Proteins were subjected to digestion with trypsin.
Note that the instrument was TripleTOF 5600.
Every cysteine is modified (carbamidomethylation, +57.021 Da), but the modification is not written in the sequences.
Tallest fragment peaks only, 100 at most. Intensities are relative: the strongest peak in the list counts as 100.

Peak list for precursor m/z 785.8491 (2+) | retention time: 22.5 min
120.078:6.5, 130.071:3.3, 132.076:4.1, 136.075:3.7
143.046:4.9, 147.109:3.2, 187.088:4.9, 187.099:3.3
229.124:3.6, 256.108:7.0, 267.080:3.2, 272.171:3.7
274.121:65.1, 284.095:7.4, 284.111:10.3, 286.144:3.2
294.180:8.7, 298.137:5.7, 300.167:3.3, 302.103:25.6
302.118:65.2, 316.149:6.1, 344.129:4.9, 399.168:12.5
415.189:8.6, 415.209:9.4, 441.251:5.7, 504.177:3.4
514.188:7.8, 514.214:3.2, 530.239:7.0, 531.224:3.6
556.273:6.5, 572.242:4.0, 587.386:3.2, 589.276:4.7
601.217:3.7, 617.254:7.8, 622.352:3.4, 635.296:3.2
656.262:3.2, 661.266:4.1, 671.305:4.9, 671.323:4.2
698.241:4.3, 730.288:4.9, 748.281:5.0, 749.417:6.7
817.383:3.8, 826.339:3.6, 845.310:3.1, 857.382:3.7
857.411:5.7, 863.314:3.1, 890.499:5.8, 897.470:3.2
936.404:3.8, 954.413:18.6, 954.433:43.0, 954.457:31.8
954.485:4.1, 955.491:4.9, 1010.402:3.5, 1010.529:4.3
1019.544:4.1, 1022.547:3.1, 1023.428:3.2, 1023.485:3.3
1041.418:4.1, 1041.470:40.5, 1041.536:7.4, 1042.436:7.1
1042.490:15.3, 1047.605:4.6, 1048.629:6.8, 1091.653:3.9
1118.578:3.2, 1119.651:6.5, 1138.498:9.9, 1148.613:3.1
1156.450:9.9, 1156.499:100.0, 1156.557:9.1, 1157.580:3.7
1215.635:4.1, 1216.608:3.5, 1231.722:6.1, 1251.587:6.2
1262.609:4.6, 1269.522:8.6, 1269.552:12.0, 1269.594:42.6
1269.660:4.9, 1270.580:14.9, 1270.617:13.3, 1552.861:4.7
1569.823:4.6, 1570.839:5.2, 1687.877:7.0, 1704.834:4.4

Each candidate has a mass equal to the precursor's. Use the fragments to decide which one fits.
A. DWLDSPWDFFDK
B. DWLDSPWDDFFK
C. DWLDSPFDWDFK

Result: B, DWLDSPWDDFFK. Matched b and y fragment ions: 10 for A, 12 for B and 9 for C.

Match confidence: firm
Ions assigned:
m/z 1156.499: y9
m/z 302.118: b2
m/z 274.121: a2
m/z 954.433: y7
m/z 1269.594: y10
m/z 1041.470: y8
m/z 399.168: internal PWD
m/z 1138.498: y9-H2O
m/z 294.180: y2
m/z 617.254: b5
m/z 120.078: immonium F
m/z 556.273: y4
m/z 1251.587: y10-H2O
m/z 316.149: internal LDS
m/z 441.251: y3
m/z 671.305: y5
m/z 661.266: internal PWDDF
m/z 857.382: y6
m/z 635.296: y10++